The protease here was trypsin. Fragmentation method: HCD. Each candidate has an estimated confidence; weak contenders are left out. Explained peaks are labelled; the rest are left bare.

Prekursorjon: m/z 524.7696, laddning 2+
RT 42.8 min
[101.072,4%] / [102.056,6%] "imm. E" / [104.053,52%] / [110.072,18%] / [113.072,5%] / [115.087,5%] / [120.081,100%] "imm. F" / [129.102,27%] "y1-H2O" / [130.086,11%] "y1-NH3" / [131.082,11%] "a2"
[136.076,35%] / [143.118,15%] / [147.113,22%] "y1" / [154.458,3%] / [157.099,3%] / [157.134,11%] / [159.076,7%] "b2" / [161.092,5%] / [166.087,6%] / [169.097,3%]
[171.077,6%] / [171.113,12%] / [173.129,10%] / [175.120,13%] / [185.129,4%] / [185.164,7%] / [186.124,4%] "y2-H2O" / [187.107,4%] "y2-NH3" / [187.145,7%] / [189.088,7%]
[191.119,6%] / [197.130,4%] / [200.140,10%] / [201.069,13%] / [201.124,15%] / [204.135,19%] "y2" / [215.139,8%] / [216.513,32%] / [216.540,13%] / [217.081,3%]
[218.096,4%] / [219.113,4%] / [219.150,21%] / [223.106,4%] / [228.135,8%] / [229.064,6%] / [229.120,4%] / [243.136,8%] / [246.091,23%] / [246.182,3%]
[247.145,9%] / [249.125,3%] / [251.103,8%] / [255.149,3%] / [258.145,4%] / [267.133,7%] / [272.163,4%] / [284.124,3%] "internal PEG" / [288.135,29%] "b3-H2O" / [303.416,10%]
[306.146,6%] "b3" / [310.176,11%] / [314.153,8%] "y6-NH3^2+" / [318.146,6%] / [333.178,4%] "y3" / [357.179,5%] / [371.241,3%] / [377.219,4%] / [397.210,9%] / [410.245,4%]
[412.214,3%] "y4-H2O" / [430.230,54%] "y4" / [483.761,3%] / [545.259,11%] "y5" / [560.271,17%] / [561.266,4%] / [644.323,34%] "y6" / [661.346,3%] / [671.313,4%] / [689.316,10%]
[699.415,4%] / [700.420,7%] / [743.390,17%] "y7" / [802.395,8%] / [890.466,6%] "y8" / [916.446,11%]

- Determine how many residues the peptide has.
  Residue count: 10.

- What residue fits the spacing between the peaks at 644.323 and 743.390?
  The distance between the peaks is 99.067, which fits the residue mass of valine (V), 99.068.

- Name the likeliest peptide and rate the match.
  GTFVVN(deam)PEGK
Confidence: 99%